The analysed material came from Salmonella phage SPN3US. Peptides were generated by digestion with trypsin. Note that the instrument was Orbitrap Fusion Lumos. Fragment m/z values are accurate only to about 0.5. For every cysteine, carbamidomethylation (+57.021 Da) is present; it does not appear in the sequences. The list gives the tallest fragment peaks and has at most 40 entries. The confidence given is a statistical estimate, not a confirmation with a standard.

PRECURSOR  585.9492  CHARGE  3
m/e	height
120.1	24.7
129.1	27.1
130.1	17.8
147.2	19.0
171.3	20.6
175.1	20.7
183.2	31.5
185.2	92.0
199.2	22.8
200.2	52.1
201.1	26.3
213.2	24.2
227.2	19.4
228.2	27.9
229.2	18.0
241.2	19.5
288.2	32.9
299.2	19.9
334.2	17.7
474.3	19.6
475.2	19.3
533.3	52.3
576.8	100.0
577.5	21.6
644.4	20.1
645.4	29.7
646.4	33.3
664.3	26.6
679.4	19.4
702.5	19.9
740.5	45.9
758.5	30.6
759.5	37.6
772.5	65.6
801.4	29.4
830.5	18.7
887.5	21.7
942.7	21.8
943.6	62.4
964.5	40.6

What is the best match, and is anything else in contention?
LVGEM(ox)FVYHMPFNR (confident)

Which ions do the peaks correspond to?
Imm-F at 120.1; y1 at 175.1; a2 at 185.2; b4(2+) at 200.2; b2 at 213.2; y4 at 533.3; y5-H2O at 646.4; y5 at 664.3; y10(2+) at 679.4; y12(2+) at 772.5; y6 at 801.4; y7 at 964.5